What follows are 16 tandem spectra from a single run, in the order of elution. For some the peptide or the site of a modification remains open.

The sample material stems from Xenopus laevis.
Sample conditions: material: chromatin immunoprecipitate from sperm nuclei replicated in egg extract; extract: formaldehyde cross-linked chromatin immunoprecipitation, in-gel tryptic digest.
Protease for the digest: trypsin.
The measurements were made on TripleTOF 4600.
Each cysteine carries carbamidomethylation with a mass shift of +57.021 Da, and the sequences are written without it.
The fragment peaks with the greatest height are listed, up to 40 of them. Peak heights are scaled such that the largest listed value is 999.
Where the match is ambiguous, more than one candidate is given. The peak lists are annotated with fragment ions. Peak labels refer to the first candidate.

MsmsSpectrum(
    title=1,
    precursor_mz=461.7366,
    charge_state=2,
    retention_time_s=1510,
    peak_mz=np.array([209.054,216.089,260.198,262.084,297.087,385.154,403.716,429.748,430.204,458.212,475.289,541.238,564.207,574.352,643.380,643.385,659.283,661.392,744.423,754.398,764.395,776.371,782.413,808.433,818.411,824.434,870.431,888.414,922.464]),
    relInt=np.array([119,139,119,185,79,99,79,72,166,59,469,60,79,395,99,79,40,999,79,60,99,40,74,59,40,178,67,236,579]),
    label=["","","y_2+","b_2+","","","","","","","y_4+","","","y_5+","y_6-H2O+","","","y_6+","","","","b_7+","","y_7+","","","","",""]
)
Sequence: NM[Oxidation]SVSQLK (0.95)

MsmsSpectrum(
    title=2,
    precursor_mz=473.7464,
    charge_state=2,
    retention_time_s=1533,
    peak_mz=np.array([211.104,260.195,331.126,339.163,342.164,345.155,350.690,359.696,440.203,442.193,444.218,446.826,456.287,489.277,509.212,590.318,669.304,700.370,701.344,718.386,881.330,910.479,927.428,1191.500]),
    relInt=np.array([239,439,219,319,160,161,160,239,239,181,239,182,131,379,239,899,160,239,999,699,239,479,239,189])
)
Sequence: no reliable match

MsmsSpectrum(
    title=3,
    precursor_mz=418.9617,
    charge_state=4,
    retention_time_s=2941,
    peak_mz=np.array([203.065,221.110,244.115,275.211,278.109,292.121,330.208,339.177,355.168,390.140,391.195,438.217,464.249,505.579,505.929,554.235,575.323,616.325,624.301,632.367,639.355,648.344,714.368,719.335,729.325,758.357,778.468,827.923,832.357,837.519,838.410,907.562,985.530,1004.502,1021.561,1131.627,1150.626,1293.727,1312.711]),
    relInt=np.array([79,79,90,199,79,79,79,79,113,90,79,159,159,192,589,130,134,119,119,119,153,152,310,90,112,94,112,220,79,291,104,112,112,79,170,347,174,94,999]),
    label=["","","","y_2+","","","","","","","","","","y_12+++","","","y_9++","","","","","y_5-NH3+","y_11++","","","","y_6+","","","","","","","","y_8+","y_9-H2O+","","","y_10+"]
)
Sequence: SASDYQDKLENFKK (0.90)

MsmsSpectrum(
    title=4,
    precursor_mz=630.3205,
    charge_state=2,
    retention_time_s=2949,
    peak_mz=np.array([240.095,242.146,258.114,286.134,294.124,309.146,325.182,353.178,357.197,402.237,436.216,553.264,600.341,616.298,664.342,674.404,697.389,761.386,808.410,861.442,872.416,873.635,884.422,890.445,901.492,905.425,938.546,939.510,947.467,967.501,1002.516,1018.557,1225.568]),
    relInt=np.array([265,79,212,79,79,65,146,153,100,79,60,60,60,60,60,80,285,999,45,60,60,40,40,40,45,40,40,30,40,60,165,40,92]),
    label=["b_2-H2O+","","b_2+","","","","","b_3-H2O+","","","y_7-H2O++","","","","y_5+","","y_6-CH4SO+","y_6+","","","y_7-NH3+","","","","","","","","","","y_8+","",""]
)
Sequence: EQIQPLEQM[Oxidation]K (0.65)

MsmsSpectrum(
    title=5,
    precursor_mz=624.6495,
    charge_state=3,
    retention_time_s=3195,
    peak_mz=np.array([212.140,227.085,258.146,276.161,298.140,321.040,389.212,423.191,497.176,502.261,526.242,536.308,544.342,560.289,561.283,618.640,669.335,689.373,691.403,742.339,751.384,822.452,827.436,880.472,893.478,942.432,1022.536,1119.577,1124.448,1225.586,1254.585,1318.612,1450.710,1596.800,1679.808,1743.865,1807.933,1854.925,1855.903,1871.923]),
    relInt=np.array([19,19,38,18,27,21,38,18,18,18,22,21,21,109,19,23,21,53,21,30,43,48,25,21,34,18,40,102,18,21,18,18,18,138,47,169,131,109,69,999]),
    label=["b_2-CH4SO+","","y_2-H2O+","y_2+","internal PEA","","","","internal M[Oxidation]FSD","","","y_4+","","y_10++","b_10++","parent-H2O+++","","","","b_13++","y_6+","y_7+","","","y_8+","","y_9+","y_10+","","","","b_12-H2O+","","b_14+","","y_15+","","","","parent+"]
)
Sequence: KM[Oxidation]FSDKPEAASQFIEK (0.90)

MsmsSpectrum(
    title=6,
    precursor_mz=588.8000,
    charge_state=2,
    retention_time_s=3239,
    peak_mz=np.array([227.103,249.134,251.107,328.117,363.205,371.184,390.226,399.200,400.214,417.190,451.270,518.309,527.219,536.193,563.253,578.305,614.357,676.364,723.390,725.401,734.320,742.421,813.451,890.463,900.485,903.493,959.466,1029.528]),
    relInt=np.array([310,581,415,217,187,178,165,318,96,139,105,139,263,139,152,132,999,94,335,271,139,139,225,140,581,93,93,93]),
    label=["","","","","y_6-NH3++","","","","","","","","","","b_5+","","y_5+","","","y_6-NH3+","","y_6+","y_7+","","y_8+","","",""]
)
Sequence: EFSAQPEIQK (0.90)

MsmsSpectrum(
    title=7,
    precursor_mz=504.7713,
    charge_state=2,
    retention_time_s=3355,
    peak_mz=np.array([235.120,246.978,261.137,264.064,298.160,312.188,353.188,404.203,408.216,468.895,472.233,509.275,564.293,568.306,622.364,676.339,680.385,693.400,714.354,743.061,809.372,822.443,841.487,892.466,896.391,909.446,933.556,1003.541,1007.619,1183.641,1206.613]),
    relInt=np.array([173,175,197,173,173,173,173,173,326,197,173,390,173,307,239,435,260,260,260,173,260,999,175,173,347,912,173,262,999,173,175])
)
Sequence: no reliable match

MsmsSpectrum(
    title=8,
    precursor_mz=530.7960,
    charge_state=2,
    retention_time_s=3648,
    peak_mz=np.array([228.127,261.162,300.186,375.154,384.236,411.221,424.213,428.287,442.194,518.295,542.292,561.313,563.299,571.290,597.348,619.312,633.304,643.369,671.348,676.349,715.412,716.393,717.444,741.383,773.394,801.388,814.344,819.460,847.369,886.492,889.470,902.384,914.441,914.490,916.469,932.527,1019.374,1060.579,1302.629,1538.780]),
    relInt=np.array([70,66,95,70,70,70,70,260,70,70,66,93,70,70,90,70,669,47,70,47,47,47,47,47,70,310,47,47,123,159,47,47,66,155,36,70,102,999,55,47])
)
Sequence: unidentified

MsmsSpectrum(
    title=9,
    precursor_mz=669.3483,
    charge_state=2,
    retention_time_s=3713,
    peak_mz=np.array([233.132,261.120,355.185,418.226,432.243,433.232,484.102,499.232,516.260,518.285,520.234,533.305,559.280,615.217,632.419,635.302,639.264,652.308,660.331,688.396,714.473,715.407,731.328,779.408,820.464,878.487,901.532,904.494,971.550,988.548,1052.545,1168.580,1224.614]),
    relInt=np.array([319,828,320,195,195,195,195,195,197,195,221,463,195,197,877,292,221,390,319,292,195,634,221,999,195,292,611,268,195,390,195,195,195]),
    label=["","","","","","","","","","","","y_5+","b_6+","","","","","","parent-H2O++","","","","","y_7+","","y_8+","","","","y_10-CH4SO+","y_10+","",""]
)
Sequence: LGDSSVM[Oxidation]VTAVSR (0.75)

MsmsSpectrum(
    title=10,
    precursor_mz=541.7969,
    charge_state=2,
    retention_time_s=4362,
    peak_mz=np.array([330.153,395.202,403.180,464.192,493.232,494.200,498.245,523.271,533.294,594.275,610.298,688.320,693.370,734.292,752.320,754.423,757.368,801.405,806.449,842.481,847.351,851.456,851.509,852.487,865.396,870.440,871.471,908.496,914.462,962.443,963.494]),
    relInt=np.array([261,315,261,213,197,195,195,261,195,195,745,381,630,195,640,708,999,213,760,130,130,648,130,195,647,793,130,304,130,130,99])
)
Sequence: no peptide assigned

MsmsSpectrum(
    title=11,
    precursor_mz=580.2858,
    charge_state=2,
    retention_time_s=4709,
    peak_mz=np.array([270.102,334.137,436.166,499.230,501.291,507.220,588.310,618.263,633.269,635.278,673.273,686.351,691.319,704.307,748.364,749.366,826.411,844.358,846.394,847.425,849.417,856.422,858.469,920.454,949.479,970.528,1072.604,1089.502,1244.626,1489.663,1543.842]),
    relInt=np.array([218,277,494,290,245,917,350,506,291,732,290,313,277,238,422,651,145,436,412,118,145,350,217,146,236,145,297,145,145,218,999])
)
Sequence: unassigned

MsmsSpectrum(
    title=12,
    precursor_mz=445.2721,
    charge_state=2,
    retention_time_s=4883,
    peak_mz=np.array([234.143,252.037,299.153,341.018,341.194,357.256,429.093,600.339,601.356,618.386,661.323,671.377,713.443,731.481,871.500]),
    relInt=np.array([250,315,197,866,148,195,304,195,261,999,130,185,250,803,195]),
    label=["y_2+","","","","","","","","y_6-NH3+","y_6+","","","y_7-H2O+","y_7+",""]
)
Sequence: SALSALISK (0.60)

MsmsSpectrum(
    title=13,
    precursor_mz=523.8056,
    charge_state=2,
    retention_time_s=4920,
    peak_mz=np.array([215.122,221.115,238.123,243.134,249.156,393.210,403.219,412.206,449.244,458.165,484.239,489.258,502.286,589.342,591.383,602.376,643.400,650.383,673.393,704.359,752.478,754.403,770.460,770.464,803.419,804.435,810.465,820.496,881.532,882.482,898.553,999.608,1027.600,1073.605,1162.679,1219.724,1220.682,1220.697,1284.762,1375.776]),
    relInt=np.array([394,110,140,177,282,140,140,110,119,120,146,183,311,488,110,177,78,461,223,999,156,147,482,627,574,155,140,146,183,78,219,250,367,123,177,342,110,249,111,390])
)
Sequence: not identified

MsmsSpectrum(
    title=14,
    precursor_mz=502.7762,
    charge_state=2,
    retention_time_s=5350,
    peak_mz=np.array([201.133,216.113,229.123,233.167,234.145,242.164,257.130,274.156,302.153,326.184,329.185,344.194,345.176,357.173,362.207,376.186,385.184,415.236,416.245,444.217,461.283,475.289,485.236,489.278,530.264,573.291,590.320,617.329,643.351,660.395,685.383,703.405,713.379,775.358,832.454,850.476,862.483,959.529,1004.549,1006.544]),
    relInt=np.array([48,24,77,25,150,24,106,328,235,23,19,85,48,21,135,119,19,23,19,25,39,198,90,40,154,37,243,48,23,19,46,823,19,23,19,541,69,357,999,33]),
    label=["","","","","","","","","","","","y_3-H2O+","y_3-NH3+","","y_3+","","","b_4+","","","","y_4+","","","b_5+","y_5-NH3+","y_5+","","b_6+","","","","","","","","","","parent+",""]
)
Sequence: KTQGDLSQK (0.30)

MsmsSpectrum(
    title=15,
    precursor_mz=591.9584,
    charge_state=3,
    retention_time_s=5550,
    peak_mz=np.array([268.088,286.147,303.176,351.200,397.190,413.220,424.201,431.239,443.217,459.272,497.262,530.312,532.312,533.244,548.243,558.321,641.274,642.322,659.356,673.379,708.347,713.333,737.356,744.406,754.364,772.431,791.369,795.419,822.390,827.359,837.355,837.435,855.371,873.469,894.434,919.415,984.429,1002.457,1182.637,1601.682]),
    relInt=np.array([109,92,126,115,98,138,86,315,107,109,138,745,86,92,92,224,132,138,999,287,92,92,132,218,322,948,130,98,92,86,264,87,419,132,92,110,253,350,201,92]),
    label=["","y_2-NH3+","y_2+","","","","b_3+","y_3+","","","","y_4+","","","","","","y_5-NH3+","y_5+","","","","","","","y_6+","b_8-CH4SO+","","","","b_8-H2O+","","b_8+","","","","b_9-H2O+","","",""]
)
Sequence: YIM[Oxidation]GSGETFLEVQQR (0.90)

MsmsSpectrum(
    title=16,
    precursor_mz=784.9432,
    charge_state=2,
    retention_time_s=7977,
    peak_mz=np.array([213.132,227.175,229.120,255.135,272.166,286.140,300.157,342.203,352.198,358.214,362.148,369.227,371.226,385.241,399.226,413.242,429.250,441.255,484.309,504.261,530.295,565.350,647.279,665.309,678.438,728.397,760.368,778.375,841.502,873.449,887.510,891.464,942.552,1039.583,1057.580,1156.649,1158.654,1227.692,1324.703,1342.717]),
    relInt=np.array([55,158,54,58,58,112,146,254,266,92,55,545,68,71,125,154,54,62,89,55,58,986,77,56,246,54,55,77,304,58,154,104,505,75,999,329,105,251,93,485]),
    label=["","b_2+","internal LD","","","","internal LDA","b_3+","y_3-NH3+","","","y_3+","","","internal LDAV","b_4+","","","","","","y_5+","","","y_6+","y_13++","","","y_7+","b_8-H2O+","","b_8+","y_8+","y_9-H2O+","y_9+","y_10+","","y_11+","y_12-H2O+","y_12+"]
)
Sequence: LLDAVDTYIPVPPR (0.99)